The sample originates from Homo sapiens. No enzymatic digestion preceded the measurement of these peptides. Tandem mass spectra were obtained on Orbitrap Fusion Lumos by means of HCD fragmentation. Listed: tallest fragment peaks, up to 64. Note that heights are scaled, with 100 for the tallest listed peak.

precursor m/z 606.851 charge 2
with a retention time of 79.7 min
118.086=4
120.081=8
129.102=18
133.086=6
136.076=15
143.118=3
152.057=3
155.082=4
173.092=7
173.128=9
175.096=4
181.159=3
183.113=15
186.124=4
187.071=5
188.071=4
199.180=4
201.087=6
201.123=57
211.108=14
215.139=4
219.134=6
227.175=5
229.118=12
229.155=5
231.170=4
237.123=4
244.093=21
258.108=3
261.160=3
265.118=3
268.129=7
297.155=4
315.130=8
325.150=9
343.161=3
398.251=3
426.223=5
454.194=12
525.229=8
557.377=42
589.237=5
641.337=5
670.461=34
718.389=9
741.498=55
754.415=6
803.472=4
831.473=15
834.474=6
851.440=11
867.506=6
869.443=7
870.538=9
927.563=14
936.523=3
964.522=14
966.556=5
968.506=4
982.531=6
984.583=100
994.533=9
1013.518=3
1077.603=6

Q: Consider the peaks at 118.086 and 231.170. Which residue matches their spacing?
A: It works out to 113.084, which fits leucine or isoleucine (L/I) (residue mass 113.084).

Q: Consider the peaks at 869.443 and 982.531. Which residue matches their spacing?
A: The observed gap, 113.088, agrees with the residue mass of leucine or isoleucine (L/I), 113.084.

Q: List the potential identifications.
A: EVGGEALGRLLV [very strong]

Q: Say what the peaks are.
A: {"y1": 118.086, "y2": 231.170, "y5": 557.377, "y6": 670.461, "y7": 741.498, "y8": 870.538, "y9": 927.563, "y10": 984.583, "b2": 229.118, "b4": 343.161, "b9": 869.443, "b10": 982.531, "b2-H2O": 211.108, "b3-H2O": 268.129, "b4-H2O": 325.150, "b5-H2O": 454.194, "b6-H2O": 525.229, "b9-H2O": 851.440, "b9-H2O 2+": 426.223, "b10-H2O": 964.522, "b11-H2O": 1077.603, "a2": 201.123, "EA-CO internal": 173.092, "GE internal": 187.071, "LL-CO internal": 199.180, "EA internal": 201.087, "LL internal": 227.175, "GGE internal": 244.093, "GEA internal": 258.108, "GGEA internal": 315.130, "ALGR internal": 398.251}